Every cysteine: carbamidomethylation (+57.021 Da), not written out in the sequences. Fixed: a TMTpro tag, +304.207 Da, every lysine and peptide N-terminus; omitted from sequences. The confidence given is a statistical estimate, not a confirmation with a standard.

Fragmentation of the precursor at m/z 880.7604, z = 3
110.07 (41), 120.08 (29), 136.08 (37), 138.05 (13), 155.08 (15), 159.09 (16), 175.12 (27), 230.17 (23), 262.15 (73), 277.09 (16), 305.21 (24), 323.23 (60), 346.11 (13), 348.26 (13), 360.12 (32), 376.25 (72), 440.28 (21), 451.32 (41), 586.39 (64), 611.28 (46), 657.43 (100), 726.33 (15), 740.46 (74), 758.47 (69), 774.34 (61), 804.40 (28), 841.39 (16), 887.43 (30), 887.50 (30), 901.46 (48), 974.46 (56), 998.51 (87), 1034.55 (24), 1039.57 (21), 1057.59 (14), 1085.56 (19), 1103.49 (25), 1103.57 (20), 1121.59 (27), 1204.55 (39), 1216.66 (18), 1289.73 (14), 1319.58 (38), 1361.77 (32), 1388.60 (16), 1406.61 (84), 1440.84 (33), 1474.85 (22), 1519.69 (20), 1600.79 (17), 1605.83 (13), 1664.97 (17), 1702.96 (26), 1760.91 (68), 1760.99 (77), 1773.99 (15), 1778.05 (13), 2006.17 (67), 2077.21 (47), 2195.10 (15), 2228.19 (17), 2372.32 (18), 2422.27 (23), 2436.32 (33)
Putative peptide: APLATM(ox)ESLSDTESLYSFDSR
Estimated confidence: near certain
Could also be: none in contention
Theoretical neutral mass: 2639.2597 Da | Error: -0.1 ppm | Intensity explained: 50% | Cleavages seen: 15 of 20 | Observed mass: 2639.259 Da | Stretches of unproven order: P2-L3, M6-E7, T12-E13, S17-D19
Fragment annotation:
110.07 41 ?
120.08 29 immonium F
136.08 37 immonium Y
138.05 13 ?
155.08 15 ?
159.09 16 ?
175.12 27 y1
230.17 23 ?
262.15 73 y2
277.09 16 int M(ox)E
305.21 24 intact tag
323.23 60 ?
346.11 13 ?
348.26 13 a1
360.12 32 ?
376.25 72 b1
440.28 21 ?
451.32 41 ?
586.39 64 b3
611.28 46 y5
657.43 100 b4
726.33 15 ?
740.46 74 b5-H2O
758.47 69 b5
774.34 61 y6
804.40 28 ?
841.39 16 ?
887.43 30 y7
887.50 30 b6-H2O
901.46 48 ?
974.46 56 y8
998.51 87 ?
1034.55 24 b7
1039.57 21 ?
1057.59 14 b8-CH4SO
1085.56 19 ?
1103.49 25 ?
1103.57 20 b8-H2O
1121.59 27 b8
1204.55 39 y10
1216.66 18 b9-H2O
1289.73 14 ?
1319.58 38 y11
1361.77 32 ?
1388.60 16 y12-H2O
1406.61 84 y12
1440.84 33 ?
1474.85 22 ?
1519.69 20 y13
1600.79 17 ?
1605.83 13 ?
1664.97 17 ?
1702.96 26 ?
1760.91 68 ?
1760.99 77 ?
1773.99 15 ?
1778.05 13 ?
2006.17 67 ?
2077.21 47 ?
2195.10 15 ?
2228.19 17 ?
2372.32 18 ?
2422.27 23 ?
2436.32 33 ?

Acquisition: Origin (species): Rattus norvegicus. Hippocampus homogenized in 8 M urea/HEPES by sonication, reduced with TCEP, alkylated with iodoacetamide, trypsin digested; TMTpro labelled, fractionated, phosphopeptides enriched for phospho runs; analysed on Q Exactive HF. Sample details: material: hippocampus; time: young adult (8 weeks old at start); tmt mix: ethanol gavage and water gavage rats; fraction: 17. enzyme=trypsin. The instrument in this experiment was Q Exactive HF.